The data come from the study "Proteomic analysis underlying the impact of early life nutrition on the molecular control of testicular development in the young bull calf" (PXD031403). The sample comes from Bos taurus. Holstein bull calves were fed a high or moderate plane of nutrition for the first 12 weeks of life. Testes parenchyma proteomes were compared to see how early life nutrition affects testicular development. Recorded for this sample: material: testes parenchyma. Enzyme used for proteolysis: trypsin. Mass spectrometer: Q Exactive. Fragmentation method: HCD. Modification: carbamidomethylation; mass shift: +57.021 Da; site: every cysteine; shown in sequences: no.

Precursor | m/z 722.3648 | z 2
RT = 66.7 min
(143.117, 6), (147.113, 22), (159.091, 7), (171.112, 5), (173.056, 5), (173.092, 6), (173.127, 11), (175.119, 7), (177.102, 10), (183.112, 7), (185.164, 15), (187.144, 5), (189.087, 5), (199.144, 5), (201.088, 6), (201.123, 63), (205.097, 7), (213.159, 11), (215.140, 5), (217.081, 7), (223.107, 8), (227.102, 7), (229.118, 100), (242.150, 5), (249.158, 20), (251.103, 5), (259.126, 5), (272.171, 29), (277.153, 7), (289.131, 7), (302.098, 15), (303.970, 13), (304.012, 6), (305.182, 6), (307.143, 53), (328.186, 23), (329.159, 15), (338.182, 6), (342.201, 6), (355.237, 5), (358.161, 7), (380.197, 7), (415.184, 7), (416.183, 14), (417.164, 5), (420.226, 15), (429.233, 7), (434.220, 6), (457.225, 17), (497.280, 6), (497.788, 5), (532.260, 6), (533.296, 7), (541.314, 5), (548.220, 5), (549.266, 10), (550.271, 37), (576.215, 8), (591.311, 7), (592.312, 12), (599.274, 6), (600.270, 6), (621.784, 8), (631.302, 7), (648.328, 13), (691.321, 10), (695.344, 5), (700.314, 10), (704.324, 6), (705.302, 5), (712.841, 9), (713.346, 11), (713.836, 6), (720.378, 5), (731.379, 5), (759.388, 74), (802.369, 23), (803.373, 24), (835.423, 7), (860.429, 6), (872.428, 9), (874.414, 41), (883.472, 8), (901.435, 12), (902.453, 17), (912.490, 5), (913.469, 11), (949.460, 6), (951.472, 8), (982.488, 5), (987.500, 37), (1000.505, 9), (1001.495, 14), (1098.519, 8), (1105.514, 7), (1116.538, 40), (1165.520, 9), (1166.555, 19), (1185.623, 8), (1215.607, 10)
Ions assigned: {"y1": 147.113, "a2": 201.123, "b2": 229.118, "y3": 305.182, "b3": 328.186, "internal-LVE": 342.201, "internal-ELD": 358.161, "y7++": 380.197, "internal-EVEG": 415.184, "a4": 429.233, "y4": 434.220, "b4": 457.225, "y5": 533.296, "y7": 759.388, "y8": 874.414, "y9": 987.500, "y10": 1116.538, "y11": 1215.607}
Potential peptides: {"DLVELDPEVEGTK": "very high, 99%"}
Modifications: none; Elemental formula: C62H102N14O25; Mass error: +0.7 ppm; Explained intensity: 37%; From protein: Golgi phosphoprotein 3-like (GOLPH3L, A6H7F6); Measured neutral mass: 1442.715 Da; Residues the ladder does not order: D1-L2, P7-E8, G11-T12